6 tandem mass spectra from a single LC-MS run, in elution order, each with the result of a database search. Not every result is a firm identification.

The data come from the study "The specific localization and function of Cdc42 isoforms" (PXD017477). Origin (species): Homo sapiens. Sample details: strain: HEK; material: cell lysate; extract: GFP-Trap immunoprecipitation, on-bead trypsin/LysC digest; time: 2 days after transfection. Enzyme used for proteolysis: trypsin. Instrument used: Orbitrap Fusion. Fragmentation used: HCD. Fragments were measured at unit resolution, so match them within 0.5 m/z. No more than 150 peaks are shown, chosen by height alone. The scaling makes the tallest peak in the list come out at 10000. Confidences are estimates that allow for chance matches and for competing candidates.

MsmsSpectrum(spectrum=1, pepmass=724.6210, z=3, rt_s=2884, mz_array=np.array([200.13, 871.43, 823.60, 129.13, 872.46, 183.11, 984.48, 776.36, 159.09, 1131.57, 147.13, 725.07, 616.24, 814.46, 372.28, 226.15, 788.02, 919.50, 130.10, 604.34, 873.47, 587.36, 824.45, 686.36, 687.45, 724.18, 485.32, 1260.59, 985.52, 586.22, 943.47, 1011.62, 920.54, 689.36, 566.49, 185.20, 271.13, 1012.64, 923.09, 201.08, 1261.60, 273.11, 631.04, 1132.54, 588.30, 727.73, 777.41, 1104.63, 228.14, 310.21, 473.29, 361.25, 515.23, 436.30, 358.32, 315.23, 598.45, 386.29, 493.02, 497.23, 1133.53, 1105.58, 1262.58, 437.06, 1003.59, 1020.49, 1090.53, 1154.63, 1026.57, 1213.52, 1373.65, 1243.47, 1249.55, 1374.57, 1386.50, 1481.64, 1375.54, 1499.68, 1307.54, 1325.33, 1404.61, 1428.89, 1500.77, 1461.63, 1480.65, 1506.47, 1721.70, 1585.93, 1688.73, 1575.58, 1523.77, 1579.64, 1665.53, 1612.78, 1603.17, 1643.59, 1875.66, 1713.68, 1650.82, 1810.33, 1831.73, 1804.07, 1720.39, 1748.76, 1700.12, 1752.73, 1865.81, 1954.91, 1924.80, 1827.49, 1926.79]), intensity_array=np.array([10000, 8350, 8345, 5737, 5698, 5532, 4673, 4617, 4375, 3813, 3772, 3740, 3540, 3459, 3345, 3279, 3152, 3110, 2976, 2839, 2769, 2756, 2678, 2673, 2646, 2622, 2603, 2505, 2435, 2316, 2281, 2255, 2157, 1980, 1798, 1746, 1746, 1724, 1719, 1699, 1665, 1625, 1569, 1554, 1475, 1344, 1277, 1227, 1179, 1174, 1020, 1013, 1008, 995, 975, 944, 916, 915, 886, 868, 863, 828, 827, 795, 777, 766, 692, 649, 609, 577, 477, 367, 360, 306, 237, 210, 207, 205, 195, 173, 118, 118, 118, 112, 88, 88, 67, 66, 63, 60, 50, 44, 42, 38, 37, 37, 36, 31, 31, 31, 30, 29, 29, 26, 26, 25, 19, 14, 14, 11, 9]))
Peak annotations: no ion series assigned
Leading candidate: no peptide assigned

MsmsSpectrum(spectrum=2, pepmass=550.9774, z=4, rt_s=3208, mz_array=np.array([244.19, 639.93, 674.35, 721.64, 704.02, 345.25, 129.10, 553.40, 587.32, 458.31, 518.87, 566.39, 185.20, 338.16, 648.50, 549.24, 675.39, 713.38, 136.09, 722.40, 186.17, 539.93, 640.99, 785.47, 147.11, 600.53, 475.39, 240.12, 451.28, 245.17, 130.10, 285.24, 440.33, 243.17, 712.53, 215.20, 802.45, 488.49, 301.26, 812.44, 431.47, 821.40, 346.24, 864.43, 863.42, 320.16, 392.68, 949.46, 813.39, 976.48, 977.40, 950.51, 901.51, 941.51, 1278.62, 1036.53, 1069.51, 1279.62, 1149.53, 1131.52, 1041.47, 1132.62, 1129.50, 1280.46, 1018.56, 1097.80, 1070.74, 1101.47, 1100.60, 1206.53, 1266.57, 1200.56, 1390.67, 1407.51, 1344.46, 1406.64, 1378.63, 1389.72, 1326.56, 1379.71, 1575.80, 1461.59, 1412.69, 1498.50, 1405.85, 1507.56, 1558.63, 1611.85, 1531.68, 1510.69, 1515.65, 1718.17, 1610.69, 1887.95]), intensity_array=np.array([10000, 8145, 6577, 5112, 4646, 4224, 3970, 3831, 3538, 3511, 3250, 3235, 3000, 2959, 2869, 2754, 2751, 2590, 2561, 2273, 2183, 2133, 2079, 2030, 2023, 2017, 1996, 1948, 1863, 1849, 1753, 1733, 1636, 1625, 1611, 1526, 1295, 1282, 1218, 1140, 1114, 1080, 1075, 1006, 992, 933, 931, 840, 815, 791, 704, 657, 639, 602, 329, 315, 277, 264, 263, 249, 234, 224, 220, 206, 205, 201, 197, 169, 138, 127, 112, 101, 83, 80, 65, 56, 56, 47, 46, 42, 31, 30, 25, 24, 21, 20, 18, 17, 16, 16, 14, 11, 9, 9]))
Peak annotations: no ion series assigned
Leading candidate: none found

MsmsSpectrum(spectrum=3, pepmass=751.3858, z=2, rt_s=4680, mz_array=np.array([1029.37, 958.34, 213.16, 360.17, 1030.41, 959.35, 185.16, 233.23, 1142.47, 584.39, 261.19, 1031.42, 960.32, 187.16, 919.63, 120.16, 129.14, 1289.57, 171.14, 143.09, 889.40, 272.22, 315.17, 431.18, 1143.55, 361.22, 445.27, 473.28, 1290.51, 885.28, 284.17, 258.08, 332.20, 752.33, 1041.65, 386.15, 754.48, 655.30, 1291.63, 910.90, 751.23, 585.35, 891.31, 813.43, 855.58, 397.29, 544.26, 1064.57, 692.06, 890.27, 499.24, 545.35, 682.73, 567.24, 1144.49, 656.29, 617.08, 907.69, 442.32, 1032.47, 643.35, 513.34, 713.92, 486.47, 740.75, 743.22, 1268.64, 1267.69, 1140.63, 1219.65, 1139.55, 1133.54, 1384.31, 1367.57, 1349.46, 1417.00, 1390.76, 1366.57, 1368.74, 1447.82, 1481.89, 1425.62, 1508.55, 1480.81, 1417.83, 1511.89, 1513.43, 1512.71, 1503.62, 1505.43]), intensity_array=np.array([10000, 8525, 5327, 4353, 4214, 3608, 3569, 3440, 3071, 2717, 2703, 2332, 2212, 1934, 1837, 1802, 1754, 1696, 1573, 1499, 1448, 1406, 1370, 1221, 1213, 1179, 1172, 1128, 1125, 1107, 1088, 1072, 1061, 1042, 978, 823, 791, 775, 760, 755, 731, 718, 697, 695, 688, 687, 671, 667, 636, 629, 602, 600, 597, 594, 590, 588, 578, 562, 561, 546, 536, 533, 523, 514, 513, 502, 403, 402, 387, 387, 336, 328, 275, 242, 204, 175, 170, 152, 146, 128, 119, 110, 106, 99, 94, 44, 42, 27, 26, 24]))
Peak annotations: no ion series assigned
Leading candidate: no reliable match

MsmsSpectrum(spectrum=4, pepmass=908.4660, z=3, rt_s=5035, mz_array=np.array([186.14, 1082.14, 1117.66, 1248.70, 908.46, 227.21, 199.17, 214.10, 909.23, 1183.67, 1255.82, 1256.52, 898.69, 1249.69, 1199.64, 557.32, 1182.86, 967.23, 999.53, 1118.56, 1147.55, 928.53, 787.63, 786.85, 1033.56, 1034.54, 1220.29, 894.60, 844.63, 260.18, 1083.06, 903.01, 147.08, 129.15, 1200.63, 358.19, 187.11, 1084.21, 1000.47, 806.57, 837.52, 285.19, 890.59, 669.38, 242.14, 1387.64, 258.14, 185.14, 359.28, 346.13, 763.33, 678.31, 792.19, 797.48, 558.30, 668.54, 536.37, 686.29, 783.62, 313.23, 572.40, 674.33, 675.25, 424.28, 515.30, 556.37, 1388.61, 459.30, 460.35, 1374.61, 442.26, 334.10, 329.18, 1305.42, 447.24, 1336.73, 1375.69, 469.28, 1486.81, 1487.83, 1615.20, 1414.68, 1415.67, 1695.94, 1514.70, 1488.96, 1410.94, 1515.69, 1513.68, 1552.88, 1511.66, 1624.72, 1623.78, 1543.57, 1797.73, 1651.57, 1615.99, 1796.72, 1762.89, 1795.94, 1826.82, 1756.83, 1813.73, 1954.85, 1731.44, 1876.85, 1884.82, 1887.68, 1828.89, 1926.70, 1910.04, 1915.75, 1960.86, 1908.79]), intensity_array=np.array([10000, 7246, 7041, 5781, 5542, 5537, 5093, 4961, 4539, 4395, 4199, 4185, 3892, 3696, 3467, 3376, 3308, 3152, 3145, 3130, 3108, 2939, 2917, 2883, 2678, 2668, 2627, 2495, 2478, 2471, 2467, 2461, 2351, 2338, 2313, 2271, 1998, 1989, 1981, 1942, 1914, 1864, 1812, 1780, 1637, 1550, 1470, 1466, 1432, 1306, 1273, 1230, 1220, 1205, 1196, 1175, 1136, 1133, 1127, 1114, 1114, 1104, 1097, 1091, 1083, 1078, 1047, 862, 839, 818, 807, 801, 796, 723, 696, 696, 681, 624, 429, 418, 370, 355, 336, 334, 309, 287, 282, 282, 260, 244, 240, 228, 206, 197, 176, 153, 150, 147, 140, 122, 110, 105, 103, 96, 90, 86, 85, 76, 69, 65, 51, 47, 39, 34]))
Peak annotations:
y1+: 147.08
y2+: 260.18
y3+: 359.28
y5+: 557.32
y6+: 686.29
y8+: 928.53
y9+: 999.53
y11+: 1199.64
y12+: 1336.73
y14+: 1552.88
y15+: 1623.78
y18++: 967.23
y22++: 1220.29
y23++: 1255.82
y23+++: 837.52
y24++: 1305.42
b2+: 214.10
b3+: 285.19
b5++: 258.14
b6+: 678.31
b13+: 1387.64
b15++: 806.57
b22++: 1182.86
y1-H2O+: 129.15
y2-H2O+: 242.14
y4-H2O+: 442.26
b12-H2O+: 1256.52
a2+: 186.14
b9++ or b5+: 515.30
a7+ or b14++: 763.33
b15-H2O++ or y7-H2O+: 797.48
y17++ or b17++: 898.69
y5+ isotope: 558.30
y9+ isotope: 1000.47
y11+ isotope: 1200.63
b13+ isotope: 1388.61
y15+ isotope: 1624.72
Leading candidate: NVADDYIHTAACLHSLALEEPTVIK (90%)

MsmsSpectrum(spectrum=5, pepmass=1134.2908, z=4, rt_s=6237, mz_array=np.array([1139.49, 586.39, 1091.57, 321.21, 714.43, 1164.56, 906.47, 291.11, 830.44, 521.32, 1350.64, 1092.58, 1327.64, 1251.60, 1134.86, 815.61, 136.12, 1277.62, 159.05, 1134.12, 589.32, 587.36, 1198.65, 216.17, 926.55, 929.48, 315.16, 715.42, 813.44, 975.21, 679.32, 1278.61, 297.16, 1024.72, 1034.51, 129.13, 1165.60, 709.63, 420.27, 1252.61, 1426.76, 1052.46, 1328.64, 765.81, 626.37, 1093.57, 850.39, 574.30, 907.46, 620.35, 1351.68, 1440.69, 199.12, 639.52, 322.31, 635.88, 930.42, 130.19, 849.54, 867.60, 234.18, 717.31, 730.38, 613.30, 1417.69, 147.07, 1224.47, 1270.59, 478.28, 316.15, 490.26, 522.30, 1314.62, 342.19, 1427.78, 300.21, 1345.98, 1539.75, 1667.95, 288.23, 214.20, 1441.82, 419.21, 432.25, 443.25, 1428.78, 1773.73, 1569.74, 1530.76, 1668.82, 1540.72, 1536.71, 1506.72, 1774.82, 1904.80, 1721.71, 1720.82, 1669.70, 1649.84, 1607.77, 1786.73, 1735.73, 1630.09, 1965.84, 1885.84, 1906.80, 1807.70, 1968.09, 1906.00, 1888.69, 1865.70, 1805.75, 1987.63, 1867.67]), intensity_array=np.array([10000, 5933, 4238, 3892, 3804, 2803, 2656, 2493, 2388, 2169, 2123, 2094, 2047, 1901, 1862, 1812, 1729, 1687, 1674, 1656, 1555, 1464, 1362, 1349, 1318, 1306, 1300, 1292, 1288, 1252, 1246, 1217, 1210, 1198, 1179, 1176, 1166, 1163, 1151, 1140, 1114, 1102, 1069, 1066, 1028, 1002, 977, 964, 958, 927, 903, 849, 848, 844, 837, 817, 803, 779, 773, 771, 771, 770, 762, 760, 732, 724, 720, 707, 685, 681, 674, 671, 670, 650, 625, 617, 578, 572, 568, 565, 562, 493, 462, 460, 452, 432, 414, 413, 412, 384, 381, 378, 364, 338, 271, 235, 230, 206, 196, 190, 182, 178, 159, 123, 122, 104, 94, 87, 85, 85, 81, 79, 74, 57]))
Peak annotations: no ion series assigned
Leading candidate: none found

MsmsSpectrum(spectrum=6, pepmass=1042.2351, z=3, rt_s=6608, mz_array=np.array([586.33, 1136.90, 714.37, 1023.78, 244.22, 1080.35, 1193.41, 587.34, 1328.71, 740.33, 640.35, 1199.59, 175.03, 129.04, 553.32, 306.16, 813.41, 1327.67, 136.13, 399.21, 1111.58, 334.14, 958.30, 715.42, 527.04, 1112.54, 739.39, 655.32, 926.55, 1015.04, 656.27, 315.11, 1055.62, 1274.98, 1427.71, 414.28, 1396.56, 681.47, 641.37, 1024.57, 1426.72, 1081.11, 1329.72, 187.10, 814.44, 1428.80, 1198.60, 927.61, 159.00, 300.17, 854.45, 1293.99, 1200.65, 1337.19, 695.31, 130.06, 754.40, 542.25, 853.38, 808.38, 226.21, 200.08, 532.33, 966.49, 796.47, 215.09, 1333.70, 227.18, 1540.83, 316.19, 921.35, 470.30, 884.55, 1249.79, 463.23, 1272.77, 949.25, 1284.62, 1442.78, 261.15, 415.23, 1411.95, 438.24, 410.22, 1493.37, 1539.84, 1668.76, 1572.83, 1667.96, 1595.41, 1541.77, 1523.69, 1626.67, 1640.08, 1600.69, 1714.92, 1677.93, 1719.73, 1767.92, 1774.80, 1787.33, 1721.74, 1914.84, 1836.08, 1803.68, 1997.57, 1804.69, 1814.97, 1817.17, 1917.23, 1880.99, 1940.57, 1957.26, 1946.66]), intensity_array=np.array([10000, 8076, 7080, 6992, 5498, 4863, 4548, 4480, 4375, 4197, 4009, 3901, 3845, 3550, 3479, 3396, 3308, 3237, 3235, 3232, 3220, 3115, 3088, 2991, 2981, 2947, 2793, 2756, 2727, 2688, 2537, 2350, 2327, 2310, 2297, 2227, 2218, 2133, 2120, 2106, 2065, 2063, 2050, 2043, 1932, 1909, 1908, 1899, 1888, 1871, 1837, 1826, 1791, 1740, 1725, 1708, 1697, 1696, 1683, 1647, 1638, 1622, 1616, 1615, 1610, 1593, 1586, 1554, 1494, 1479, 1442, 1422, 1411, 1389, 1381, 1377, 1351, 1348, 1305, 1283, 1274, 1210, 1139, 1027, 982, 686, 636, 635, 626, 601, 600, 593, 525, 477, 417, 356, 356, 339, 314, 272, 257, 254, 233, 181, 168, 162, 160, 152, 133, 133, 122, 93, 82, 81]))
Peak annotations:
y2+: 244.22
y5+: 553.32
y6+: 681.47
y13+: 1442.78
y17++: 958.30
y18++: 1023.78
y19++: 1080.35
y20++: 1136.90
y21++: 1193.41
y22++: 1274.98
y24++: 1396.56
b2+: 334.14
b3+: 463.23
b5+: 740.33
b6+: 853.38
b7+: 966.49
y1-H2O+: 129.04
y2-H2O+: 226.21
y4-H2O+: 438.24
y15-NH3+: 1667.96
y16-H2O+: 1767.92
b14-H2O+: 1721.74
a2+: 306.16
y16-H2O++ or b22-H2O+++: 884.55
imm(Y): 136.13
imm(W): 159.00
y15-NH3+ isotope: 1668.76
Leading candidate: FWENYILIMETLEGNQIHVIKPVLPK (90%)